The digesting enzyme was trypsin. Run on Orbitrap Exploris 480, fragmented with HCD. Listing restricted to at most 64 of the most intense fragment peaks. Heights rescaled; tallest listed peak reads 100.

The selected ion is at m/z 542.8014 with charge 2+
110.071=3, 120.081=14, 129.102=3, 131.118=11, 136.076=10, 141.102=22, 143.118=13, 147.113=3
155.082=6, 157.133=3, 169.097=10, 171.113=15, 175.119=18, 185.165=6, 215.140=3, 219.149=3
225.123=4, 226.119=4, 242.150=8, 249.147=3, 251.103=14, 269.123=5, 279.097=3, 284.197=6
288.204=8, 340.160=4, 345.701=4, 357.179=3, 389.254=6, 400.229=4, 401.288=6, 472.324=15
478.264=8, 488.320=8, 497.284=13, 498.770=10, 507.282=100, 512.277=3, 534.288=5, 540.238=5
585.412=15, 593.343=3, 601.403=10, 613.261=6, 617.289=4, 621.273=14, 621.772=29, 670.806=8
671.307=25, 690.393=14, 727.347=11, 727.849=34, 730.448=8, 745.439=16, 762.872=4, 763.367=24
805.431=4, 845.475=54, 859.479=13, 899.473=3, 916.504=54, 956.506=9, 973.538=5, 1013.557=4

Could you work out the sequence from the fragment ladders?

Precursor m/z 542.8014 at 2+ works out to 1083.588 Da neutral mass.

Stepping through the y ions from the C-terminus, beginning from water plus a proton (19.018):
y1 175.119: +156.101 = R
y2 288.204: +113.085 = L/I
y3 401.288: +113.084 = L/I
y4 472.324: +71.036 = A
y5 585.412: +113.088 = L/I
y6 745.439: +160.027 = C(+57.02)
y7 859.479: +114.040 = N
y8 916.504: +57.025 = G
y9 1013.557: +97.053 = P
From the final y ion to the whole peptide (MH+): 71.04 = A

The b ions, taken from the N-terminus, build up from a proton (1.007):
b2 169.097: +168.090 = a gap consistent with A + P
b3 226.119: +57.022 = G
b4 340.160: +114.041 = N

Result: APGNC(+57.02)LAILR, 1083.586 Da (calculated). Caveat: nothing in these steps tells L from I.

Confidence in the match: very high
Assigned peaks: 141.102 = a_2, 155.082 = int PG, 169.097 = b_2, 175.119 = y_1, 226.119 = b_3, 269.123 = int PGN, 288.204 = y_2, 340.160 = b_4, 401.288 = y_3, 472.324 = y_4, 498.770 = y_9-NH3(2+), 507.282 = y_9(2+), 534.288 = precursor-NH3(2+), 585.412 = y_5, 745.439 = y_6, 859.479 = y_7, 899.473 = y_8-NH3, 916.504 = y_8, 1013.557 = y_9